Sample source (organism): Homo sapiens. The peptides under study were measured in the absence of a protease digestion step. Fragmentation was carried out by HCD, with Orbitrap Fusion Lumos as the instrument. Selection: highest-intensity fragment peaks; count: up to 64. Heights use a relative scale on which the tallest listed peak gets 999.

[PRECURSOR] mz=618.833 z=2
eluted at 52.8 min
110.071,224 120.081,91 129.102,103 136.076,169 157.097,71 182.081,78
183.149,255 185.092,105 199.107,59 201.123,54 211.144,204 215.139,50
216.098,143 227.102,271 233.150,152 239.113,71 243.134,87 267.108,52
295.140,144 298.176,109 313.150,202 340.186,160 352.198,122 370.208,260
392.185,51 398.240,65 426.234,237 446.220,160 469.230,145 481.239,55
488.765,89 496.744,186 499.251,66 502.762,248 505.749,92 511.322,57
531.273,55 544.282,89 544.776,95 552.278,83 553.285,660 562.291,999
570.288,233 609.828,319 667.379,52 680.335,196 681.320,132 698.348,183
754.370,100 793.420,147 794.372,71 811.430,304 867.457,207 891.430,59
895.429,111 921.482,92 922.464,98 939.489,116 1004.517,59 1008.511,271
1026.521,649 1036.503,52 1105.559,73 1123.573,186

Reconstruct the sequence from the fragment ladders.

The precursor appears at m/z 618.833 with charge 2+; its neutral mass is 1235.651 Da.

Reading from the C-terminal end, the y series starts at water plus a proton (19.018):
y2 233.150: +214.132 = a gap, perhaps L/I + T
y3 370.208: +137.058 = H
y4 499.251: +129.043 = E
y5 570.288: +71.037 = A
y6 698.348: +128.060 = Q
y7 811.430: +113.082 = L/I
y8 939.489: +128.059 = Q
y9 1026.521: +87.032 = S
y10 1123.573: +97.052 = P
From the end of the y ladder to the whole peptide (MH+): 113.09 = L/I

Series: b; read from: N-terminus; start: a proton (1.007):
b2 211.144: +210.137 = a gap, perhaps L/I + P
b3 298.176: +87.032 = S
b4 426.234: +128.058 = Q
b6 667.379: +241.145 = a gap, perhaps L/I + Q
b8 867.457: +200.078 = a gap, perhaps A + E, or C + P
b9 1004.517: +137.060 = H
b10 1105.559: +101.042 = T
Gap between the last b ion and the whole peptide (MH+, less water): 113.09 = L/I

Answer: the peptide is LPSQLQAEHTL, with calculated mass 1235.651 Da. The masses do not tell L from I, so that choice is not read from the ladders.

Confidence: high
Fragment assignments: 110.071 -> immonium H; 157.097 -> internal PS-CO; 183.149 -> a2; 185.092 -> internal PS; 211.144 -> b2; 215.139 -> y2-H2O; 216.098 -> internal SQ; 233.150 -> y2; 239.113 -> internal HT; 267.108 -> internal EH; 295.140 -> internal PSQ-H2O; 298.176 -> b3; 313.150 -> internal PSQ; 352.198 -> y3-H2O; 370.208 -> y3; 398.240 -> a4; 426.234 -> b4; 481.239 -> y4-H2O; 499.251 -> y4; 502.762 -> b9²⁺; 544.282 -> b10-H2O²⁺; 544.776 -> b10-NH3²⁺; 552.278 -> y5-H2O; 553.285 -> b10²⁺; 562.291 -> y10²⁺; 570.288 -> y5; 609.828 -> precursor-H2O²⁺; 667.379 -> b6; 680.335 -> y6-H2O; 681.320 -> y6-NH3; 698.348 -> y6; 793.420 -> y7-H2O; 811.430 -> y7; 867.457 -> b8; 921.482 -> y8-H2O; 922.464 -> y8-NH3; 939.489 -> y8; 1004.517 -> b9; 1008.511 -> y9-H2O; 1026.521 -> y9; 1105.559 -> b10; 1123.573 -> y10